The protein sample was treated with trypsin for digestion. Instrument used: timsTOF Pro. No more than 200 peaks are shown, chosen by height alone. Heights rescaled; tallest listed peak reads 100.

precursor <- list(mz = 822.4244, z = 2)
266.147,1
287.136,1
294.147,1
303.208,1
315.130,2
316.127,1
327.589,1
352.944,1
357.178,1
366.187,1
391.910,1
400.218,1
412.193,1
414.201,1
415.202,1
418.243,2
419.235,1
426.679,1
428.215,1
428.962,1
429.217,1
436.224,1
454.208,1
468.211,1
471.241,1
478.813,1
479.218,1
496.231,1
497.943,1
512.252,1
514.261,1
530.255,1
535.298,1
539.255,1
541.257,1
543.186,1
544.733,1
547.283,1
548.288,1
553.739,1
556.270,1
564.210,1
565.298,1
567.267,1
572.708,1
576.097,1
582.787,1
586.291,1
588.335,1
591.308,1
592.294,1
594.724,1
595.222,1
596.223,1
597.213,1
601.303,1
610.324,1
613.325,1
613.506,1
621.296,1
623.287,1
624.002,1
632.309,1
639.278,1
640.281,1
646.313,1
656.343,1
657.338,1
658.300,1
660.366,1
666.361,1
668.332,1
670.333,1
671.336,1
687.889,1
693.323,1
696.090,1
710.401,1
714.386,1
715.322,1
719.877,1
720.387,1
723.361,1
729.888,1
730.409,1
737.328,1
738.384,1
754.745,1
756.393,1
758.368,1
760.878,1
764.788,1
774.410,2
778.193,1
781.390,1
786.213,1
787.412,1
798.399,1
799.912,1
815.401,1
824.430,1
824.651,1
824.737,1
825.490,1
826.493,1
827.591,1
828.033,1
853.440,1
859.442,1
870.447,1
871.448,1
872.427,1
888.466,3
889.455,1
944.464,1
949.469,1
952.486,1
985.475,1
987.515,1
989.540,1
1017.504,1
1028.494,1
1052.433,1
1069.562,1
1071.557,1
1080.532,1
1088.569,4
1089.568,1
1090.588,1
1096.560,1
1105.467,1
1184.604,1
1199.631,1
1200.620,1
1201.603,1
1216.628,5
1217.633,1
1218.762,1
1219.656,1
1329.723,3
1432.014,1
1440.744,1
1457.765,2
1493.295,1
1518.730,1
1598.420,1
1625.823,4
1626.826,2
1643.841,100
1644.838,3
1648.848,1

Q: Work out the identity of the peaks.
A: 418.243 y3; 547.283 y4; 660.366 y5; 774.410 y6; 987.515 y8; 1088.569 y9; 1216.628 y10; 1329.723 y11; 1457.765 y12; 315.130 b3; 428.215 b4; 556.270 b5; 756.393 b7; 530.255 y4-NH3; 1071.557 y9-NH3; 1440.744 y12-NH3; 720.387 y12-H2O^2; 738.384 b7-H2O; 1080.532 b10-NH3; 287.136 a3; 400.218 a4; 1643.841 precursor; 357.178 DQI internal; 514.261 IEDR internal; 429.217 b4 M+1; 548.288 y4 M+1; 1089.568 y9 M+1; 1217.633 y10 M+1; 1644.838 precursor M+1

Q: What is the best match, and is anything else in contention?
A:
#1 ADQIQTVNNIEDRK	99%

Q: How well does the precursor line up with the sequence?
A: With a calculated m/z of 822.4210, the error comes to +4.1 ppm.

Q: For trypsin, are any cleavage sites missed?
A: Missed sites: 1, after R13.